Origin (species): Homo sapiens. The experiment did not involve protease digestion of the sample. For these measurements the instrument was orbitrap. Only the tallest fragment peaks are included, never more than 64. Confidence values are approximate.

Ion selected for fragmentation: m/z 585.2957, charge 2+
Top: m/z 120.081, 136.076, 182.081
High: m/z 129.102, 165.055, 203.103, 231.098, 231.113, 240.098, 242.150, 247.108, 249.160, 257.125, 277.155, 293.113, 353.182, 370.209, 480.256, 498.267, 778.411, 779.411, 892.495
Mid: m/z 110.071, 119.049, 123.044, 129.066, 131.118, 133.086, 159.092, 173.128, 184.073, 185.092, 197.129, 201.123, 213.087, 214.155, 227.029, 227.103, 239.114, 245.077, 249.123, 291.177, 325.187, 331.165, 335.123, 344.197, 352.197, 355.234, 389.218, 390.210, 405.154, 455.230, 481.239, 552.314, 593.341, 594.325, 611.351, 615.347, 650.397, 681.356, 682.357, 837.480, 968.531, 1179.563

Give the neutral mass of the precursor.
1168.577 Da, obtained as 2 × (m/z − 1.00728).

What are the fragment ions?
182.08 = y(1); 257.13 = b(2); 370.21 = b(3); 498.27 = b(4); 611.35 = b(5); 293.11 = y(2)-H2O; 239.11 = b(2)-H2O; 240.10 = b(2)-NH3; 352.20 = b(3)-H2O; 353.18 = b(3)-NH3; 480.26 = b(4)-H2O; 481.24 = b(4)-NH3; 593.34 = b(5)-H2O; 594.33 = b(5)-NH3; 203.10 = int(TE-CO); 213.09 = int(TE-H2O); 214.16 = int(QL-CO); 231.10 = int(TE); 231.11 = int(FT-H2O); 242.15 = int(QL); 249.12 = int(FT); 355.23 = int(LQL); 389.22 = int(QLF); 120.08 = Imm-F; 136.08 = Imm-Y

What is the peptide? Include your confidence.
QQLQLFTEY (prob. 99%)

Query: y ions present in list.
y1.